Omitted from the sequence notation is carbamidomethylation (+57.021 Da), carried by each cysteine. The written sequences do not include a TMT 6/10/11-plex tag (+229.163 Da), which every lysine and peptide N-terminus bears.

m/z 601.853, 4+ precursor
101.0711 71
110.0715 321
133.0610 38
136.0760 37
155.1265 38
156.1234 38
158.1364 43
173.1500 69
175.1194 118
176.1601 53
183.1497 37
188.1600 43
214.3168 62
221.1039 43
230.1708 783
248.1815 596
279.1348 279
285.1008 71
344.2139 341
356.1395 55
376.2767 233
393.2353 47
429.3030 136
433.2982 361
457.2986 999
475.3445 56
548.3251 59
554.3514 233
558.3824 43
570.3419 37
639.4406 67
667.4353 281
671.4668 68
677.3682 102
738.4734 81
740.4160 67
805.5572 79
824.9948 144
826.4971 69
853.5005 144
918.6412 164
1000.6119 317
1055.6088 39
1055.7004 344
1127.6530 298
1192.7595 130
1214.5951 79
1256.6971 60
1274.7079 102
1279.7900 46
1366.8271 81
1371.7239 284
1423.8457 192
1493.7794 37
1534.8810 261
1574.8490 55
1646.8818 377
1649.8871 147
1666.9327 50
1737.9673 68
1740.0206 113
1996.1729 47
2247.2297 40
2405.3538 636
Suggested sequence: NIPLGEKVMLDIVAMFR
P(correct): 0.90
Modified residues: only the fixed ones
Formula: C104[13C]8H188N24[15N]2O27S2
Bonds covered: 6 of 16
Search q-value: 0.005
Protein's organism: Homo sapiens
Neutral mass: 2403.383 Da
Residues whose order the peaks leave open: G5-E6, K7-F16
Assigned peaks: 457.30: b_2 | 230.17: tag ion | 344.21: b_1 | 667.44: b_4 | 1534.88: y_11-NH3 | 554.35: b_3 | 1423.85: b_9-NH3 | 853.50: b_6 | 429.30: a_2 | 1192.76: b_7-H2O | 175.12: y_1 | 1737.97: y_13 | 639.44: a_4

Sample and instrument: The sample was sourced from Homo sapiens. Conditions of this sample: strain: iPSC line with NKX2-1 GFP and SFTPC tdTomato reporters; material: iPSC-derived alveolar epithelial type 2 cells; genotype: doxycycline-inducible KRAS G12D in AAVS1; extract: whole proteome; tmt mix: doxycycline vs vehicle. Digestion was done with trypsin. The instrument was Q Exactive HF-X. Processing: isotope clusters collapsed and converted to charge 1; other peaks left as measured.